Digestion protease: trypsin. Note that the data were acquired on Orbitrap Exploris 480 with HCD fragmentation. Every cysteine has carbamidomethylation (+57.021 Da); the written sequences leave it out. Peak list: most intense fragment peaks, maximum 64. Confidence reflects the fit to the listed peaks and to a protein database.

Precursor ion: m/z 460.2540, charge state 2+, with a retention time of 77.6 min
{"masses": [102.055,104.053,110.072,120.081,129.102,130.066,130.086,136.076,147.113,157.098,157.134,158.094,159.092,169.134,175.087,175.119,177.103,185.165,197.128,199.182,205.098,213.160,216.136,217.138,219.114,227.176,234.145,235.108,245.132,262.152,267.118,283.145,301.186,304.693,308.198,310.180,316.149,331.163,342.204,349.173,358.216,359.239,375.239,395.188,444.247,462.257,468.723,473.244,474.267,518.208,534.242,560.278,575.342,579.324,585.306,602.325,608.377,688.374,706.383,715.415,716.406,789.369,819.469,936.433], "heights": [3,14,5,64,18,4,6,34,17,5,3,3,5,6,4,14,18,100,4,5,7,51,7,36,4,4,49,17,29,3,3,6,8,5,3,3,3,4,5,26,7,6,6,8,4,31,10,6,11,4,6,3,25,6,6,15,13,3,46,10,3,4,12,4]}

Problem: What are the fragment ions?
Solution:
y1: 175.119
y3: 359.239
y4: 474.267
y5: 602.325
y6: 715.415
b2: 205.098
y1-NH3: 158.094
y5-NH3: 585.306
a2: 177.103
immonium F: 120.081

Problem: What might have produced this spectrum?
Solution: GFLQDALR
Certainty: very high
Also possible: -
Probably mixed in: VLMILDSK (2+, m/z 459.77): y1 147.113, b2 213.160, y2 234.145, y3 349.173, y4 462.257, y5 575.342, y6 706.383, y7 819.469